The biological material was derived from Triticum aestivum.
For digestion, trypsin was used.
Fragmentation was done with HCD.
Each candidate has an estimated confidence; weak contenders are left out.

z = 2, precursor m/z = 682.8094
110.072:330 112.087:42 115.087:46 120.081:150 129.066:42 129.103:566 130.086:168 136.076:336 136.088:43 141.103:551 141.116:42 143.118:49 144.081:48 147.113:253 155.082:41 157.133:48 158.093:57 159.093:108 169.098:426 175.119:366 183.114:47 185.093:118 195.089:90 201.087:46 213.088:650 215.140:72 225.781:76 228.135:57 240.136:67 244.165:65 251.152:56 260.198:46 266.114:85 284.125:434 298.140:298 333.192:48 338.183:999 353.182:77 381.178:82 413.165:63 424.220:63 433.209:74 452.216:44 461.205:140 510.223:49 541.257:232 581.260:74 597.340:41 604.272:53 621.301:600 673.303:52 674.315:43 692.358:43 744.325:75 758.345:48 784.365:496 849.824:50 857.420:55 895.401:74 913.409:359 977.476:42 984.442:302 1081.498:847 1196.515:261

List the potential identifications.
APDPAEYPADYR
Est. probability: 99%

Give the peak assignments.
338.183  y2
1081.498  y9
213.088  internal PD
621.301  y5
141.103  a2
784.365  y6
284.125  b3
169.098  b2
175.119  y1
913.409  y7
136.076  Y immonium
984.442  y8
298.140  internal PAE
1196.515  y10
541.257  y9^2
461.205  internal PAEY
185.093  internal PD-28
266.114  b3-18
381.178  b4
353.182  a4
744.325  b7
581.260  b6
895.401  y7-18
413.165  internal DPAE
424.220  a5
158.093  y1-17
604.272  y5-17
510.223  internal PDPAE
201.087  internal AE
452.216  b5
112.087  R-17 immonium